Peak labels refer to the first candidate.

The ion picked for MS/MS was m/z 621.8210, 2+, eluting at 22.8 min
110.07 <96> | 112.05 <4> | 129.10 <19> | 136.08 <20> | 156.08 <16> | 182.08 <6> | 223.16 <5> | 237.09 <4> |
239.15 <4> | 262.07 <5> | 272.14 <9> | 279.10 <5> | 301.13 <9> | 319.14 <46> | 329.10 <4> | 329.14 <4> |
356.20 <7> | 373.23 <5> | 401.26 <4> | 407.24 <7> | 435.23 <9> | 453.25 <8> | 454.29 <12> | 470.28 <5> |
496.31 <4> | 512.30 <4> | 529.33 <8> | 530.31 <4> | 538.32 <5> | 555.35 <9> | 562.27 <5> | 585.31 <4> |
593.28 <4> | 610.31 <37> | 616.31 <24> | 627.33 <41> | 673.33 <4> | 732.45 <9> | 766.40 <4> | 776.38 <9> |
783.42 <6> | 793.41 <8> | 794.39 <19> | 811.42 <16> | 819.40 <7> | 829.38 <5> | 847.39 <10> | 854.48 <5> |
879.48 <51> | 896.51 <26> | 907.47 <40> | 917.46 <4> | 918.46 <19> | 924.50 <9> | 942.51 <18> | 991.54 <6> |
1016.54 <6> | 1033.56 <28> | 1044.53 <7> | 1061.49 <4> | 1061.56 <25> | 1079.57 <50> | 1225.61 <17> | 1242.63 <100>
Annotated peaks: y1 +Y = 182.08, y2 +H = 319.14, y5 +PSI = 616.31, b3 +AQR = 356.20, b4 +R = 512.30, b5 +D = 627.33, b7 +PS = 811.42, b8 +I = 924.50, b9 +H = 1061.56, y2-H2O = 301.13, b5-NH3 = 610.31, b7-H2O = 793.41, b7-NH3 = 794.39, b8-NH3 = 907.47, b9-NH3 = 1044.53, a7 = 783.42, a8 = 896.51, a9 = 1033.56, precursor = 1242.63, int. RD = 272.14, int. PSIH = 435.23, immonium H = 110.07, immonium Y = 136.08
Suggested sequence: AQRRDPSIHY, probability 0.99
Mods: none | Precursor error: +0.7 ppm | Bond coverage: 6 of 9 | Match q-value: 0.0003 | From protein: Protein YIPF2 (YIPF2, Q9BWQ6) | Neutral mass: 1241.627 Da | Stretches of unproven order: A1-R3, P6-S7

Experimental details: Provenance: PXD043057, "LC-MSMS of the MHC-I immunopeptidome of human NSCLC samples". The sample analysed here came from Homo sapiens. Proteogenomic study of the MHC class I immunopeptidome of primary non-small cell lung cancer tumors, using sample-specific RNA-seq databases to identify MHC I-associated peptides and classify them as mutated or unmutated tumor antigens. All runs are tumor samples from individual patients, some injected twice, with no treatment or control groups. Sample details: material: lung tumor tissue; clinical group: non-small cell lung carcinoma; extract: MHC class I immunoprecipitation (W6/32), eluted peptides. Protease treatment was omitted before the peptides were measured. The instrument used was orbitrap.